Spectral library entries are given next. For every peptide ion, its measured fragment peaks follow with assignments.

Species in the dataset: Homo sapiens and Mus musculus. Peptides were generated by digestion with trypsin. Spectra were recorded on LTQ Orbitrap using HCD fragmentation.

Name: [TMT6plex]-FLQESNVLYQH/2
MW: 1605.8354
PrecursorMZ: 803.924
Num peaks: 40
110.071 35 imm H
136.075 24 imm Y
156.077 75 y1
220.119 6
221.103 11
230.170 46 intact tag
248.114 11
249.098 25
266.124 10 y2-H2O
267.108 26 y2-NH3
349.243 12 a1
376.276 17
377.239 33 b1
462.328 6 a2
473.202 5
490.322 34 b2
492.265 17
507.349 5
524.287 7
549.287 28
590.386 5 a3
618.381 39 b3
634.376 18
662.370 9
719.428 10 a4
747.423 38 b4
751.417 13
806.460 6 a5
816.444 11 b5-H2O
834.454 31 b5
848.469 18
903.476 5
920.502 22 a6
930.486 13 b6-H2O
931.472 5 b6-NH3
945.522 13
948.497 100 b6
1019.570 18 a7
1047.565 37 b7
1160.647 12 b8
Estimated probability: 0.99